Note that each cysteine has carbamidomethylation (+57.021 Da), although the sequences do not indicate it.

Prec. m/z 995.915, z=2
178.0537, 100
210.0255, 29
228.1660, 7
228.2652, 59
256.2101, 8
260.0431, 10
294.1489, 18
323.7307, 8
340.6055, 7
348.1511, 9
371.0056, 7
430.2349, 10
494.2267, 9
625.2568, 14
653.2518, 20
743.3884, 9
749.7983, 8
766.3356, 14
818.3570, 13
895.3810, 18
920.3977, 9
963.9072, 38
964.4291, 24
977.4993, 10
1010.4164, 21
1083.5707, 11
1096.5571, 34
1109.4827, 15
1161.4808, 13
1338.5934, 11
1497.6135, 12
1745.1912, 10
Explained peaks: 294.1489 y2 +M(+15.99)K; 494.2267 y4 +EA; 1338.5934 y12; 653.2518 b6; 766.3356 b7 +L; 895.3810 b8 +E; 1010.4164 b9 +D; 1109.4827 b10 +V; 1497.6135 b14; 818.3570 y8-64; 625.2568 a6
Best hit: AEEEGHLEDVGTDDEAM(+15.99)K
ID confidence: fairly high, 90%
Modified residues: oxidation on M17
Matched intensity: 28%
Bonds covered: 7 of 17
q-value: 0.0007
Order not shown by the fragments: A1-H6, G11-D14, E15-A16, M17-K18

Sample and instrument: The sample was sourced from Temnothorax nylanderi. The digestion used trypsin. The fragmentation method was HCD, and the measurements were made on Q Exactive HF.